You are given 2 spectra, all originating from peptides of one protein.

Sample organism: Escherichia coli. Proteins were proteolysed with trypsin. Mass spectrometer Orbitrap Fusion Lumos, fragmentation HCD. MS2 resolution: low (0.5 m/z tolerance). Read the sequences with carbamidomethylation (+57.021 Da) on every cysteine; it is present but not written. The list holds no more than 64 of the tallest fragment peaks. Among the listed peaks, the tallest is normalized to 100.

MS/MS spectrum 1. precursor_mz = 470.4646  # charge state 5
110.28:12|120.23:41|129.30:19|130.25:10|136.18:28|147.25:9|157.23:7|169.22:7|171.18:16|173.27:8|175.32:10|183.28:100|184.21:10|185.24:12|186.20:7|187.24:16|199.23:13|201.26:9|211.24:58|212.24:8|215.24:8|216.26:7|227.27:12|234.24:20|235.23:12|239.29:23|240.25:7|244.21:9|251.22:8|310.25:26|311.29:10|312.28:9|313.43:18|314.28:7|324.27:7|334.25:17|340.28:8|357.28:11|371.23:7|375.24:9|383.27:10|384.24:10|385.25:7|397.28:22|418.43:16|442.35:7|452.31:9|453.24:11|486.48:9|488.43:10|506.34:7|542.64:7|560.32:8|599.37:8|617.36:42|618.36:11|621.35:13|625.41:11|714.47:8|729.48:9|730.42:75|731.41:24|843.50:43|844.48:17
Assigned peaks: 375.24 y3 +SLR | 488.43 y4 +I | 625.41 y5 +H | 313.43 y5²⁺ | 418.43 y7²⁺ +PL | 185.24 b2 +LA | 442.35 b4 +EK | 843.50 b7 +YHT | 486.48 b8²⁺ +Q | 599.37 b10²⁺ +LL | 357.28 y3-H2O | 136.18 imm Y | 844.48 b7 isotope
Best candidate: LAEKYHTQLLGQMPLHISLR
Certainty: very high

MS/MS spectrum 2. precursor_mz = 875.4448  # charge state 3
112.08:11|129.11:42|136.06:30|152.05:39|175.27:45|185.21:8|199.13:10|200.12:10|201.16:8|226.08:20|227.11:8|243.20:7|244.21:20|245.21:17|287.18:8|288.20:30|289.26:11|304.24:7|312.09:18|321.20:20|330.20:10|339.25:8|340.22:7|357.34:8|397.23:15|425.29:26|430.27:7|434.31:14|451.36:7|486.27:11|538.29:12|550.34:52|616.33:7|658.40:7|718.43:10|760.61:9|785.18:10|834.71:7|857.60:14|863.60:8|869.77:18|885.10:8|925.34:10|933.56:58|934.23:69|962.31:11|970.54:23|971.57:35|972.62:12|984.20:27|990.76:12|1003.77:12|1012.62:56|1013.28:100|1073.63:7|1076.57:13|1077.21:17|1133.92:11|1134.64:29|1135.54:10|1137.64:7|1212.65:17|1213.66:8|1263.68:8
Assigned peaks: 175.27 y1 +R | 451.36 y3 +IY | 1212.65 y10 | 486.27 y12³⁺ +SR | 785.18 y13²⁺ +I | 834.71 y14²⁺ +V | 885.10 y15²⁺ +T | 933.56 y16²⁺ +P | 984.20 y17²⁺ +T | 1012.62 y18²⁺ +G | 1076.57 y19²⁺ +K | 718.43 y19³⁺ | 658.40 b6 | 863.60 b16²⁺ | 434.31 y3-NH3 | 1003.77 y18-H2O²⁺ | 869.77 p-H2O³⁺ | 136.06 imm Y | 1213.66 y10 isotope
Best candidate: EDLDKGTPTVISRPESEFTAIYR
Certainty: very high

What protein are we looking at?
Iron-sulfur cluster carrier protein (mrp, P0AF08).

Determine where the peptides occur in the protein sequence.
LAEKYHTQLLGQMPLHISLR (301-320), EDLDKGTPTVISRPESEFTAIYR (321-343).

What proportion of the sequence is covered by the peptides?
Of 369 residues, they cover 43 (12%).